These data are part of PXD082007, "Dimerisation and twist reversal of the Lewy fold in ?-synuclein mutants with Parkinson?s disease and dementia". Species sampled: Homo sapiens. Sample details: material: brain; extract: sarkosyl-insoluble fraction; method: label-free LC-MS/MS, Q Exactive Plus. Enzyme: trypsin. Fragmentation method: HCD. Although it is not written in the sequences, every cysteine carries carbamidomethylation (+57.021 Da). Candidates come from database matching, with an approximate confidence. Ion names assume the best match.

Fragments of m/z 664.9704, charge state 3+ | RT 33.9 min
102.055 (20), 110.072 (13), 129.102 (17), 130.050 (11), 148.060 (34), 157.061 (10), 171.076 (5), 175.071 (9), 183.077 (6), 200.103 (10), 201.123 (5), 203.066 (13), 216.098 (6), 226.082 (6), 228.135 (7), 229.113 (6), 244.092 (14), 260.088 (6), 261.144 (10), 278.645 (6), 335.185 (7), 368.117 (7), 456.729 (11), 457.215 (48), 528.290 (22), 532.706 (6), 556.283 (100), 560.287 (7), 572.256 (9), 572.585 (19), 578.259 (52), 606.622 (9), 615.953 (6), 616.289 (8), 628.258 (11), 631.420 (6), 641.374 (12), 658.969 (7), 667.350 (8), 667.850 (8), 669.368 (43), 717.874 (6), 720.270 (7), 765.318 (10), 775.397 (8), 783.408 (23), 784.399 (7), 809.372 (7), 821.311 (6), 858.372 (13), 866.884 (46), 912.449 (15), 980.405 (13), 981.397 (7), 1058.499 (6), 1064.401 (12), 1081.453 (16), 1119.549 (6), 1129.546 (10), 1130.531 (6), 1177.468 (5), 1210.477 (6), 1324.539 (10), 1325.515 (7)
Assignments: y1 +E = 148.06 | y2 +L = 261.14 | y5 +HDD = 628.26 | y6 +H = 765.32 | y8 +SQ = 980.41 | y9 +T = 1081.45 | y11 +NE = 1324.54 | b4 = 457.22 | b4 2+ = 229.11 | b5 +V = 556.28 | b5 2+ = 278.65 | b6 +I = 669.37 | b6 2+ = 335.19 | b7 +N = 783.41 | b8 +E = 912.45 | b8 2+ = 456.73 | b14 2+ = 809.37 | b15 2+ +D = 866.88 | y1-H2O = 130.05 | b15-NH3 2+ = 858.37 | a5 = 528.29 | a6 = 641.37 | prec-H2O 3+ = 658.97 | int SQ = 216.10 | int NE-H2O = 226.08 | int QV = 228.14 | int NE = 244.09 | int HDD = 368.12 | imm. E = 102.06 | imm. H = 110.07
Suggested sequence: RDGQVINETSQHHDDLE
Confidence in the match: 0.99
Other possibilities: none close
Modifications: none
Chemical formula: C80H125N27O33
Calculated mass: 1991.8933 Da
Precursor mass error: -2.0 ppm
Explained intensity: 64%
Backbone bonds with an ion: 11 of 16
Protein match: Vimentin (VIM, P08670)
Measured neutral mass: 1991.889 Da
Order not fixed by the main ion series: R1-Q4, S10-Q11, H13-D14